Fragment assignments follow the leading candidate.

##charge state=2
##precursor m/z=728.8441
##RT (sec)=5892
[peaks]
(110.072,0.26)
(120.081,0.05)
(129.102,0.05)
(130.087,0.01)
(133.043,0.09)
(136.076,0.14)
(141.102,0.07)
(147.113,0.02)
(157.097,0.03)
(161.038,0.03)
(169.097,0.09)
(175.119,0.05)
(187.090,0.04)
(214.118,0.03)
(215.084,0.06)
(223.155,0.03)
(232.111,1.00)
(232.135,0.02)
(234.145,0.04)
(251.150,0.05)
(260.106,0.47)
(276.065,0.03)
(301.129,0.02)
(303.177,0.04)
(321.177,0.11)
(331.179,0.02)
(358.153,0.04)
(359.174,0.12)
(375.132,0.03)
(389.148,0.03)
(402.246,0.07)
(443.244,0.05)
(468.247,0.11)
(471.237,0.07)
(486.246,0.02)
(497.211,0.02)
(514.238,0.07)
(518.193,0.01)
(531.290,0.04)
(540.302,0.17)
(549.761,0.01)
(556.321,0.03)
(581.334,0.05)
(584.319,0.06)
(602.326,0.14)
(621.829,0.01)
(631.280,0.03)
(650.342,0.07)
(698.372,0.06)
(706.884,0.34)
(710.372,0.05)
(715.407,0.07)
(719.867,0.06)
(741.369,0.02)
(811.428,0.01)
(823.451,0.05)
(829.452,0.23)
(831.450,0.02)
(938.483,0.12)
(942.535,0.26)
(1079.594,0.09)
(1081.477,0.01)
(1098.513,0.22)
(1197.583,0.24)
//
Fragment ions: {"147.113": "y1 +K", "234.145": "y2 +S", "321.177": "y3 +S", "468.247": "y4 +F", "581.334": "y5 +L", "710.372": "y6 +E", "823.451": "y7 +I", "938.483": "y8 +D", "1098.513": "y9 +C(cam)", "549.761": "y9²⁺", "1197.583": "y10 +V", "260.106": "b2 +C(cam)V", "359.174": "b3 +V", "129.102": "y1-H2O", "130.087": "y1-NH3", "133.043": "a1", "232.111": "a2", "331.179": "a3", "276.065": "C(cam)D internal", "375.132": "VC(cam)D internal", "389.148": "C(cam)DI internal", "518.193": "C(cam)DIE internal", "120.081": "immonium F"}
Peptide: C(cam)VVC(cam)DIELFSSK [99%]
Formula: C62H101N15O21S2
Error: -0.1 ppm
Share of listed intensity explained: 49%
Bond coverage: 10 of 11
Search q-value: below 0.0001
Source protein: Peptide-methionine (R)-S-oxide reductase (NEMVEDRAFT_v1g90236, A7RQQ7)
Taxon: Nematostella vectensis
Measured neutral mass: 1455.674 Da
Residues the ladder does not order: C1-V2

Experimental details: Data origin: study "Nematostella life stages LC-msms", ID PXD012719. The sample comes from Nematostella vectensis. Proteolytic enzyme: trypsin. Recorded with HCD fragmentation (instrument: Q Exactive).